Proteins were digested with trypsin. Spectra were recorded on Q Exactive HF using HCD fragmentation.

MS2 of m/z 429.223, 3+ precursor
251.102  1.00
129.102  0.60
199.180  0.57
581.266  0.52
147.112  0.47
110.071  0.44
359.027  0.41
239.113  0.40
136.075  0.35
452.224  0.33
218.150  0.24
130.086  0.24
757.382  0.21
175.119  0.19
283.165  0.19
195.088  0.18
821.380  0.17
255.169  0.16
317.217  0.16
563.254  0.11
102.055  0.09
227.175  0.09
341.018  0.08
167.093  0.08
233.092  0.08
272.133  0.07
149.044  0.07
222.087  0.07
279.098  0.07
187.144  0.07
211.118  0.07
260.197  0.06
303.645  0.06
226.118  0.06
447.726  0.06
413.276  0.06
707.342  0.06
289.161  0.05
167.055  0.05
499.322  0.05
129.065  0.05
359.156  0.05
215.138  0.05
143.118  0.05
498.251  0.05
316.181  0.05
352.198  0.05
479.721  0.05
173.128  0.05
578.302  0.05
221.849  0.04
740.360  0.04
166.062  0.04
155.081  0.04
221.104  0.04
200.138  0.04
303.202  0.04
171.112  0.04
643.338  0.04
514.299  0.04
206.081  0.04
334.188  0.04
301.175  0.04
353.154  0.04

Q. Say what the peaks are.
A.
m/z 147.112: y1 +K
m/z 218.150: y2 +A
m/z 317.217: y3 +V
m/z 578.302: y5 +NM(ox)
m/z 707.342: y6 +E
m/z 821.380: y7 +N
m/z 479.721: y8^2 +H
m/z 227.175: b2 +LL
m/z 129.102: y1-H2O
m/z 130.086: y1-NH3
m/z 200.138: y2-H2O
m/z 514.299: y5-CH4SO
m/z 643.338: y6-CH4SO
m/z 757.382: y7-CH4SO
m/z 447.726: y8-CH4SO^2
m/z 199.180: a2
m/z 334.188: LTH-H2O internal
m/z 352.198: LTH internal
m/z 353.154: THN internal
m/z 102.055: E immonium
m/z 110.071: H immonium

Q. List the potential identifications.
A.
* LLTHNENM(ox)VAK (near certain, 99%)